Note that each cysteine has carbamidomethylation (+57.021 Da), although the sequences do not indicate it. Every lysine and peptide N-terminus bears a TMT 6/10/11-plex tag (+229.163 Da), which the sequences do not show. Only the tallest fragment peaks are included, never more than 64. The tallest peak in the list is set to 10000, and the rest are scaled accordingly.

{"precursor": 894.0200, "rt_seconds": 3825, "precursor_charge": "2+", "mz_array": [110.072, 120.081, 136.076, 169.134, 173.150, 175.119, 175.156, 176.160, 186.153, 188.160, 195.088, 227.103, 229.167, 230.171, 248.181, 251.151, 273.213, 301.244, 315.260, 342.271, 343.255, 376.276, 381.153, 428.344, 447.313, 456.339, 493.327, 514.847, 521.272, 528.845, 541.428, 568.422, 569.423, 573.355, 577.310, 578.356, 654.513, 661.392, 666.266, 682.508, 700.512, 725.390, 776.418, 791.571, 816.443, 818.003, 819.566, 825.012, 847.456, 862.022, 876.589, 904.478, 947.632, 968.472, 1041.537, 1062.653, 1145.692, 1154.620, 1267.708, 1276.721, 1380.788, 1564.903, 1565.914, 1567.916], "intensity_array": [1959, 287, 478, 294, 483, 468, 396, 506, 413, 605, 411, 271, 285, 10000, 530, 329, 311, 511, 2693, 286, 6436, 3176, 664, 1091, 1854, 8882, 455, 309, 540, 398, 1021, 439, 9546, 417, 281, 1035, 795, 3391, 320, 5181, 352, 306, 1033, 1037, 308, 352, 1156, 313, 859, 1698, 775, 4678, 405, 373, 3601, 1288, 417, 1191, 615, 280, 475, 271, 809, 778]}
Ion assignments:
110.072  Imm-H
195.088  internal-HG
230.171  tag ion
251.151  internal-LH
315.260  a1
343.255  b1
376.276  y1
381.153  internal-HGAD
428.344  a2
447.313  y2
456.339  b2
541.428  a3
569.423  b3
578.356  y3
654.513  a4
661.392  y4-CH4SO
682.508  b4
725.390  y4
776.418  y5-CH4SO
791.571  a5
819.566  b5
847.456  y6-CH4SO
862.022  parent-CH4SO++
876.589  b6
904.478  y7-CH4SO
947.632  b7
968.472  y7
1041.537  y8-CH4SO
1062.653  b8
1145.692  b9-CH4SO
1154.620  y9-CH4SO
1267.708  y10-CH4SO
1380.788  y11-CH4SO
Peptide matches:
1) LLLLHGADM(ox)MAK, probability 98%
PTMs: oxidation on M9 | Chemical formula: C74[13C]8H141N17[15N]2O20S2 | Cleavages seen: 11 of 11 | Protein match: Ankyrin repeat domain-containing protein 2 (Ankrd2, Q9WV06) | Location: 267-278 | Protein's organism: Mus musculus | Observed mass: 1786.025 Da | Residues the ladder does not order: none

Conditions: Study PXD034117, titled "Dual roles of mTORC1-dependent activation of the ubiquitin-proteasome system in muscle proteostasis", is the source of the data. The analysed material came from Mus musculus. The sample: material: skeletal muscle. Proteins were digested with trypsin. Measured on Q Exactive HF.